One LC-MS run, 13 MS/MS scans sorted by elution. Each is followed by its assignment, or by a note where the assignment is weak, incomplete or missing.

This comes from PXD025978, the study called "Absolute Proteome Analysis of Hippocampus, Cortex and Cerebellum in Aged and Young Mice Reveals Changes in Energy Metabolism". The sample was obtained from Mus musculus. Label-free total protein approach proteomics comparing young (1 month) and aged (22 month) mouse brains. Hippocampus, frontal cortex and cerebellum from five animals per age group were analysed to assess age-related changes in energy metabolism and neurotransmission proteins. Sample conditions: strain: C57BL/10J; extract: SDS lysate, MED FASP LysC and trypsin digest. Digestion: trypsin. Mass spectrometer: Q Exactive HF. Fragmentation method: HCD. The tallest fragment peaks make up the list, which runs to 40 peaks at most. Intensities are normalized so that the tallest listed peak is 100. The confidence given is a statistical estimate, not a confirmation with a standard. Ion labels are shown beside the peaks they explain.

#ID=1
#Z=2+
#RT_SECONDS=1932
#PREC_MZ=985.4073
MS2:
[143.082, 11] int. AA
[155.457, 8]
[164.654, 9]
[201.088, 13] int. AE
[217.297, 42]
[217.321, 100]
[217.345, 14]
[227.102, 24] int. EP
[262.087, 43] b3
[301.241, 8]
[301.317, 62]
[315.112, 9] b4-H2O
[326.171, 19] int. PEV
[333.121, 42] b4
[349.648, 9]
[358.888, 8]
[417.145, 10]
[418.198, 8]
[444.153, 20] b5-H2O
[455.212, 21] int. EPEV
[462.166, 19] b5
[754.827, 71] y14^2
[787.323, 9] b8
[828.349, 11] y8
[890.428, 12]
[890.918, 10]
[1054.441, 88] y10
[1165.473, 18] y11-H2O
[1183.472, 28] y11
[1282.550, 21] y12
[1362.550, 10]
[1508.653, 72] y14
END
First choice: SCAAEPEVEPEAHEGDGDK
Est. probability: 90%
Alternatives: -
Modifications: none | Formula: C79H120N22O35S | Precursor mass error: -0.3 ppm | Cleavages seen: 7 of 18 | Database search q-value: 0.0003 | From protein: Hepatoma-derived growth factor (Hdgf, P51859) | Precursor neutral mass: 1968.800 Da

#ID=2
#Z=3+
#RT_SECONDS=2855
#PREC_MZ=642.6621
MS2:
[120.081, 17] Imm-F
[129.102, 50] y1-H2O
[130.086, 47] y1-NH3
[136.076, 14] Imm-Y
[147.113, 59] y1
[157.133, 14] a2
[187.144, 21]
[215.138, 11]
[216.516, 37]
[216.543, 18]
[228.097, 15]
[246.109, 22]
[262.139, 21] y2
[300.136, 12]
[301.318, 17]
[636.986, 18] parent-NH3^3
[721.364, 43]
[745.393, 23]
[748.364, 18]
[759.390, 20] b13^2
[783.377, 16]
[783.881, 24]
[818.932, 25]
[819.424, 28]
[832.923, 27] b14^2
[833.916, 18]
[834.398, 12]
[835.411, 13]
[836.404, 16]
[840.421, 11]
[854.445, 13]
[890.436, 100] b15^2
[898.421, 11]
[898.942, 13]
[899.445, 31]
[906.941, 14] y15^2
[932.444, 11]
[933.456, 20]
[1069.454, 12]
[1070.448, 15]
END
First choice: IATRIYEENDRGVFDK
Est. probability: 90%
Alternatives: -
Modifications: none | Formula: C84H132N24O28 | Precursor mass error: +0.1 ppm | Cleavages seen: 4 of 15 | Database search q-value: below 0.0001 | From protein: Secretogranin-3 (Scg3, P47867) | Precursor neutral mass: 1924.964 Da

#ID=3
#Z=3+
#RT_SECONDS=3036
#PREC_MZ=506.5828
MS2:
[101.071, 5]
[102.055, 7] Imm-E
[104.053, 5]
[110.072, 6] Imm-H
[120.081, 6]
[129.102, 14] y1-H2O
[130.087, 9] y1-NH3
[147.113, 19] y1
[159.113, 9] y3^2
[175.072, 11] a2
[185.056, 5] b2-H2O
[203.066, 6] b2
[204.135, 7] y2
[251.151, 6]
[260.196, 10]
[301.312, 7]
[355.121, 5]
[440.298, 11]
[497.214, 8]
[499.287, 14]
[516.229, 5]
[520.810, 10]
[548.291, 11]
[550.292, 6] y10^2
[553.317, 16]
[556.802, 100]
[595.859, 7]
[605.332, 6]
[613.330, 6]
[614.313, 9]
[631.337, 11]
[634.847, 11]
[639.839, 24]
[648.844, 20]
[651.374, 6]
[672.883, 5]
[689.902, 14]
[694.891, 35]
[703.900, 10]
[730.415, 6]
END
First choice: DSCISNHTTIEIGK
Est. probability: 90%
Alternatives: -
Modifications: none | Formula: C62H104N18O24S | Precursor mass error: +4.9 ppm | Cleavages seen: 5 of 13 | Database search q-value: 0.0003 | From protein: Sodium channel protein type 2 subunit alpha (Scn2a, B1AWN6) | Precursor neutral mass: 1516.727 Da

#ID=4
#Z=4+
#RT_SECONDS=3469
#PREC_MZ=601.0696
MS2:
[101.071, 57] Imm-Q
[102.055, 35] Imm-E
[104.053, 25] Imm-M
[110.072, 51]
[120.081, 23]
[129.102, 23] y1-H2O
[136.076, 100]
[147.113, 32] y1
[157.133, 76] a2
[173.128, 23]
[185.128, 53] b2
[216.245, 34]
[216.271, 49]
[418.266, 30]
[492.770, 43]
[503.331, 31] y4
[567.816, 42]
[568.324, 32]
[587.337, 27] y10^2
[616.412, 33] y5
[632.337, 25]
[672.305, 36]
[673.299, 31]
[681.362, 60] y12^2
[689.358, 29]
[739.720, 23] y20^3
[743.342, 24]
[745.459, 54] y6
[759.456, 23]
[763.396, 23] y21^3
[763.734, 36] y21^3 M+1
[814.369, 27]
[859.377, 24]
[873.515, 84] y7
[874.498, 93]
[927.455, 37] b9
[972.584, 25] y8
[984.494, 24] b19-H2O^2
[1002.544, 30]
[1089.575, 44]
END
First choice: IAQGRGSQELGMSNVQELSLRK
Est. probability: 99%
Alternatives: -
Modifications: none | Formula: C99H173N33O34S | Precursor mass error: -2.1 ppm | Cleavages seen: 11 of 21 | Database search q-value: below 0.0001 | From protein: Brefeldin A-inhibited guanine nucleotide-exchange protein 1 (Arfgef1, G3X9K3) | Precursor neutral mass: 2400.249 Da
Probably co-isolated: LSQDEIVLGTK/2 at m/z 601.83, with y4 418.266, y7 759.456, y9 1002.544, y10 1089.575

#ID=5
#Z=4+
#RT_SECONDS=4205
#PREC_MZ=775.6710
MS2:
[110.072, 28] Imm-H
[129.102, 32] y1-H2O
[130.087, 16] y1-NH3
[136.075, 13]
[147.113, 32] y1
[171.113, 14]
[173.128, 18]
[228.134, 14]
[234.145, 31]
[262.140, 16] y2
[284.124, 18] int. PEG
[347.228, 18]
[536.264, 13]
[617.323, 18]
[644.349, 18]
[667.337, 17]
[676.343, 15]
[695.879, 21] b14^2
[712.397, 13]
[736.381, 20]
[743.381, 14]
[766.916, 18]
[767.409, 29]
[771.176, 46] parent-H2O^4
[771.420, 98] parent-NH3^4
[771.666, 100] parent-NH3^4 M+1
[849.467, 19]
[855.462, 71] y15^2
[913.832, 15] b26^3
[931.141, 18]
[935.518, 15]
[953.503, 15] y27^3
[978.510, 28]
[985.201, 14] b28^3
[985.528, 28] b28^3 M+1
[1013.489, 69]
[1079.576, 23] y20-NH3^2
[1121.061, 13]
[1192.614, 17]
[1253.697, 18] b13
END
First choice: QLAGRAQSLLSAGHPEGEQIIRLQGQVDK
Est. probability: 60%
Alternatives: other (confidence 40%)
Precursor neutral mass: 3098.655 Da

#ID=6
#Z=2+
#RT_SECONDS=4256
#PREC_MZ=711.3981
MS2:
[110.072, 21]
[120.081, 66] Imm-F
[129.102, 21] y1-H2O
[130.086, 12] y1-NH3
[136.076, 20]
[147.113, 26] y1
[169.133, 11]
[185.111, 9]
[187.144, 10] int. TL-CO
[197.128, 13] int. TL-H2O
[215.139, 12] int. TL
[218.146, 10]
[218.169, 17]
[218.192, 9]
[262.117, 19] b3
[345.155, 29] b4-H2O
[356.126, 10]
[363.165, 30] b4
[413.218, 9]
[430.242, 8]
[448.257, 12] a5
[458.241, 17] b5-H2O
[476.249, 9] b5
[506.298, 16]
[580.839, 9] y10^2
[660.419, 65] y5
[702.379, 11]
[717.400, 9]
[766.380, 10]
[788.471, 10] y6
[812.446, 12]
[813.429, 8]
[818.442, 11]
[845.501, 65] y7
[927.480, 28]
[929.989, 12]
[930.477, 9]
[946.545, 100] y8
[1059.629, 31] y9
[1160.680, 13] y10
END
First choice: GGFTLTGQPIFRK
Est. probability: 99%
Alternatives: -
Modifications: none | Formula: C66H104N18O17 | Precursor mass error: -0.7 ppm | Cleavages seen: 7 of 12 | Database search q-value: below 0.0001 | From protein: Sodium/calcium exchanger 1 (Slc8a1, Q68FL0) | Precursor neutral mass: 1420.782 Da

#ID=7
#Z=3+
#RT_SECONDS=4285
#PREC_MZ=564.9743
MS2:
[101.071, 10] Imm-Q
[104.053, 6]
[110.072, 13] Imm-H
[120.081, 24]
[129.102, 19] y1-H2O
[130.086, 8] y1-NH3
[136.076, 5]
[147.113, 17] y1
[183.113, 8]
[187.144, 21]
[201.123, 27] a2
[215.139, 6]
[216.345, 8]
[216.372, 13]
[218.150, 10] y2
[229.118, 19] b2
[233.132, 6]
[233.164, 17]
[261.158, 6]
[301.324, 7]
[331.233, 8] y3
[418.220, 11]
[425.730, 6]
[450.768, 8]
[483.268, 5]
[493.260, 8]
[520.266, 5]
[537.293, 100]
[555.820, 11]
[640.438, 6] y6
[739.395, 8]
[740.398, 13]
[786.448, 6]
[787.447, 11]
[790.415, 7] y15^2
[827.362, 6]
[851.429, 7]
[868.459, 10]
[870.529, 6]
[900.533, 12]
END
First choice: IDICNHQGATPLVLAK
Est. probability: 90%
Alternatives: -
Modifications: none | Formula: C74H125N21O22S | Precursor mass error: -1.1 ppm | Cleavages seen: 6 of 15 | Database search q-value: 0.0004 | From protein: Ankyrin repeat domain-containing protein 46 (Ankrd46, Q8BTZ5) | Precursor neutral mass: 1691.901 Da

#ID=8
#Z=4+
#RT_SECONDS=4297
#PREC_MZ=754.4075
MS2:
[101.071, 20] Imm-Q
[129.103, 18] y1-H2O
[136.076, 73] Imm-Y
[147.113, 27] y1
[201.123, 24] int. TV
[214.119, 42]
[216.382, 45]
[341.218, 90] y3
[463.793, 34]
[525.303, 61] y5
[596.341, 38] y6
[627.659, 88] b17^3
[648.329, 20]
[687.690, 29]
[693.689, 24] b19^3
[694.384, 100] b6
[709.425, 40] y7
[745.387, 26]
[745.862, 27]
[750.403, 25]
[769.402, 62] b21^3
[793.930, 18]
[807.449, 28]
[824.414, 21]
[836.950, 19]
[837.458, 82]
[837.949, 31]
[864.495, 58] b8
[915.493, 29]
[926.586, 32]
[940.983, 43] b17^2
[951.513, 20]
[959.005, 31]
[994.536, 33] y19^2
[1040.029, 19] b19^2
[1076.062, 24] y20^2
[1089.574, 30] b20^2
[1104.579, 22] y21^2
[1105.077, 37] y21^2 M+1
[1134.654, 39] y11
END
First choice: RPTPLEIGYSSSHLRADPTVQLAPSPPK
Est. probability: 90%
Alternatives: -
Modifications: none | Formula: C134H216N38O41 | Precursor mass error: +0.8 ppm | Cleavages seen: 12 of 27 | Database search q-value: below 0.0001 | From protein: Protein piccolo (Pclo, Q9QYX7) | Precursor neutral mass: 3013.601 Da

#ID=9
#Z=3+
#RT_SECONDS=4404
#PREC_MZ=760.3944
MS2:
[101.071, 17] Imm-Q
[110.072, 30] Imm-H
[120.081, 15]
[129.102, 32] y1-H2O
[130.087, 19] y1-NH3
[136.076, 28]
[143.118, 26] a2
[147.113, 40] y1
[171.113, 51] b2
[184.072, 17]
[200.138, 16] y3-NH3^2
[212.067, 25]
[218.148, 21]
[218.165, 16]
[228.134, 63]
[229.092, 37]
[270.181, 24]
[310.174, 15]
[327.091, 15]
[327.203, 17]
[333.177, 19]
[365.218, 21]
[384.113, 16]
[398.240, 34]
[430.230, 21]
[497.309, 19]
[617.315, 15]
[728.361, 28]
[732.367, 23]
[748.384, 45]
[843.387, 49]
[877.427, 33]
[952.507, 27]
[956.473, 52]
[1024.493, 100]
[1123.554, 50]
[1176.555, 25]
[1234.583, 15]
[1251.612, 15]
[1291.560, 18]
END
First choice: LGHDESGQEGLQQELELLRK
Est. probability: 60%
Alternatives: other (confidence 40%)
Precursor neutral mass: 2278.161 Da
Probably co-isolated: AVVQVFEGTSGIDAK/2 at m/z 760.90, with y2 218.148, b3 270.181, y3 333.177, b4 398.240, b5 497.309, y8 748.384, y9 877.427, y10 1024.493

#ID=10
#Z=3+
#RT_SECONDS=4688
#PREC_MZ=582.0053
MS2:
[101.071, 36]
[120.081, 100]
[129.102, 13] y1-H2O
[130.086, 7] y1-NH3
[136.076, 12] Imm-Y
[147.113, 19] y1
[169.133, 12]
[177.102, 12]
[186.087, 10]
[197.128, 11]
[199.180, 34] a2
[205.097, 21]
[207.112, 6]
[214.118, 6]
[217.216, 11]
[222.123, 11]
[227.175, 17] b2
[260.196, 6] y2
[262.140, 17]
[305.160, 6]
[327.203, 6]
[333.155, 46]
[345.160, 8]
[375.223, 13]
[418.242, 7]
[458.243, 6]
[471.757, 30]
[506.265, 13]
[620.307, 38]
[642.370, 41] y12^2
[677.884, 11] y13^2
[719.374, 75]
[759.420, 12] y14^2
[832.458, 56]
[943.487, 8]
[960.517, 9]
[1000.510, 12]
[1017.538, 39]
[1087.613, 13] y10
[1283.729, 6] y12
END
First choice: ILYAPVGSEADRVILK
Est. probability: 90%
Alternatives: -
Modifications: none | Formula: C80H134N20O23 | Precursor mass error: +0.6 ppm | Cleavages seen: 6 of 15 | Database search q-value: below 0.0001 | From protein: ATP-binding cassette sub-family A member 2 (Abca2, P41234) | Precursor neutral mass: 1742.994 Da
Probably co-isolated: FGQIVNMLDK/2 at m/z 582.81, with b2 205.097, y2 262.140, b3 333.155, y3 375.223, y4 506.265, y5 620.307, y6 719.374, y7 832.458, y8 960.517, y9 1017.538

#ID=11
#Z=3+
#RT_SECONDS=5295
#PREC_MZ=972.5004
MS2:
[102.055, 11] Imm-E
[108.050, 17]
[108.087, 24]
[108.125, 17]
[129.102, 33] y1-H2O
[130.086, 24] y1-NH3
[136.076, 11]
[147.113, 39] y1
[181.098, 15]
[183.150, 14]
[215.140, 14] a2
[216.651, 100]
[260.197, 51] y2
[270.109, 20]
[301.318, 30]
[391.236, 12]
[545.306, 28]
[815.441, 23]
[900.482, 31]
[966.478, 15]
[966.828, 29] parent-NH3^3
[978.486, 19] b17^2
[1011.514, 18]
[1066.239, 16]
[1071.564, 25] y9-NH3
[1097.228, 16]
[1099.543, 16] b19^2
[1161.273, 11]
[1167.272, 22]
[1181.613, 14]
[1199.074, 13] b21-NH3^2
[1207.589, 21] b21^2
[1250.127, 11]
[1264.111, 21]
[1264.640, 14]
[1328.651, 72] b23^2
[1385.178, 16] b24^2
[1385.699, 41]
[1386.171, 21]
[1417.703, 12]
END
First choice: LENDQIENLRQRFGGGQLEESLELK
Est. probability: 90%
Alternatives: -
Modifications: none | Formula: C124H203N37O44 | Precursor mass error: +0.3 ppm | Cleavages seen: 5 of 24 | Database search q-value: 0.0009 | From protein: Methionine--tRNA ligase, cytoplasmic (Mars1, E9QB02) | Precursor neutral mass: 2914.479 Da

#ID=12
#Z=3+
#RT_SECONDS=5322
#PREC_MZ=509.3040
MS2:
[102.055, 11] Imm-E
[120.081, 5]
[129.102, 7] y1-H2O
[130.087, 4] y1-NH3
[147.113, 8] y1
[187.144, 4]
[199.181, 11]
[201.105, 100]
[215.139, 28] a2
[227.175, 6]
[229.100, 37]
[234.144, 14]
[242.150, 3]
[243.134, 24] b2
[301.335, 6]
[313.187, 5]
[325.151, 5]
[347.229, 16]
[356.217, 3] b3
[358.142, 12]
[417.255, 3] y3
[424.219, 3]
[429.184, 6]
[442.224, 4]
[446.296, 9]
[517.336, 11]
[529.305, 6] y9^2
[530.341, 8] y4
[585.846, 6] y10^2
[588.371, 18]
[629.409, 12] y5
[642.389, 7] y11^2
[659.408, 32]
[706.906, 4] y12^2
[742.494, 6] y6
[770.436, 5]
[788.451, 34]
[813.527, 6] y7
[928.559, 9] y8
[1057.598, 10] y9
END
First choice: IELLEDALVLRNK
Est. probability: 99%
Alternatives: -
Modifications: none | Formula: C68H120N18O21 | Precursor mass error: +1.7 ppm | Cleavages seen: 11 of 12 | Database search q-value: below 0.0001 | From protein: Synaptosomal-associated protein 47 (Snap47, Q8R570) | Precursor neutral mass: 1524.890 Da

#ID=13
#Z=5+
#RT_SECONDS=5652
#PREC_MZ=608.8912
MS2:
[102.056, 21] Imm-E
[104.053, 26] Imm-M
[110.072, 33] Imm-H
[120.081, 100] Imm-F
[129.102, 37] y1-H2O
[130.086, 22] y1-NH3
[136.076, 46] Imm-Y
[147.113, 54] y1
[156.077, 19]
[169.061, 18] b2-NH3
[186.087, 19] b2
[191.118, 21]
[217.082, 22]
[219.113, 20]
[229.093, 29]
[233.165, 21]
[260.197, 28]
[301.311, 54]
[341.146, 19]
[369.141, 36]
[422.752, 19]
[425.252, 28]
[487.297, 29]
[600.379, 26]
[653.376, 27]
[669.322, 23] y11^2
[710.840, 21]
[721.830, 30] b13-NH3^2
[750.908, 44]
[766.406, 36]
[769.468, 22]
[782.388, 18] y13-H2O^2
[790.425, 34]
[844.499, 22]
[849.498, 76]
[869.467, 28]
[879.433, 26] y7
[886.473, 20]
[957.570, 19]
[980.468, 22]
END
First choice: GQQYHEIGRSMATIMTDEIFHDVAYK
Est. probability: 60%
Alternatives: other (confidence 40%)
Precursor neutral mass: 3039.420 Da